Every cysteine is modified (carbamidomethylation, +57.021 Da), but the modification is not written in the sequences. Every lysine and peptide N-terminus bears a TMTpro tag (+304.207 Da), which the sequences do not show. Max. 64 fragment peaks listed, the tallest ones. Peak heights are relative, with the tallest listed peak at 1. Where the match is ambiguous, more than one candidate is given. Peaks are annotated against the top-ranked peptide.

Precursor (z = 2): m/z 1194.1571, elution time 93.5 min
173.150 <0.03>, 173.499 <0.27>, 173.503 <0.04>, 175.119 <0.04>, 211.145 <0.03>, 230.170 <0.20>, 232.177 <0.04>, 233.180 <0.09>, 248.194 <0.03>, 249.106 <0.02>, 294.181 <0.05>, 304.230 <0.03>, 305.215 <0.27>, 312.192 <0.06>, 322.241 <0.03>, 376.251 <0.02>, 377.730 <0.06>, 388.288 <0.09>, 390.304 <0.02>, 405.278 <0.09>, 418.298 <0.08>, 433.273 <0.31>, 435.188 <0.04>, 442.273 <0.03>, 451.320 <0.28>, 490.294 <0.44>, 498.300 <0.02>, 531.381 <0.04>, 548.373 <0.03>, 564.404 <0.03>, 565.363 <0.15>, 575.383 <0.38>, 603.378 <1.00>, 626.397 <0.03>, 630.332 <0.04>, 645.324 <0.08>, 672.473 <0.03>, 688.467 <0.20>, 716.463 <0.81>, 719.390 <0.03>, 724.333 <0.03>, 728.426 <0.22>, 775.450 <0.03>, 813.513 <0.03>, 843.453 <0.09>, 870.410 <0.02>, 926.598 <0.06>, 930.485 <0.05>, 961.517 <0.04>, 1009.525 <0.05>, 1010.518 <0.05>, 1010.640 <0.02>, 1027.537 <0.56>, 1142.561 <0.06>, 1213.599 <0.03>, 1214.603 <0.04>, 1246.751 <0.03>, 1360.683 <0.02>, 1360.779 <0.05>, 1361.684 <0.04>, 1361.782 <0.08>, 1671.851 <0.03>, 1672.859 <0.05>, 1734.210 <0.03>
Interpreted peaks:
451.320	y1 +K
565.363	y2 +N
728.426	y3 +Y
843.453	y4 +D
930.485	y5 +S
1027.537	y6 +P
1142.561	y7 +D
1213.599	y8 +A
1671.851	y12
433.273	b1 +Q
490.294	b2 +G
603.378	b3 +L
716.463	b4 +L
813.513	b5 +P
926.598	b6 +L
1360.779	b10
1009.525	y6-H2O
1010.518	y6-NH3
405.278	a1
575.383	a3
688.467	a4
211.145	internal-LP
294.181	internal-PLT-H2O
312.192	internal-PLT
435.188	internal-TFAD
645.324	internal-PLTFAD
305.215	intact tag
1214.603	y8 iso1
1361.782	b10 iso1
1672.859	y12 iso1
First choice: QGLLPLTFADPSDYNK (firm)
Molecular formula: C97[13C]14H173N21[15N]4O32; Mass error: -1.4 ppm; Matched intensity: 77%; Backbone bonds with an ion: 14 of 15; Source protein: Aconitate hydratase, mitochondrial (Aco2, Q9ER34); Observed mass: 2386.300 Da; Order taken from the database: T7-F8

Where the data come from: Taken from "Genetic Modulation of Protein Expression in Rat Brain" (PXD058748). The sample was taken from Rattus norvegicus. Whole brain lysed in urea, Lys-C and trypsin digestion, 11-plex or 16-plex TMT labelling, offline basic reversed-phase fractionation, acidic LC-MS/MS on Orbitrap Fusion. Experimental condition: material: whole brain. Proteolysis was carried out with trypsin. Mass spectrometer Orbitrap Fusion, fragmentation HCD.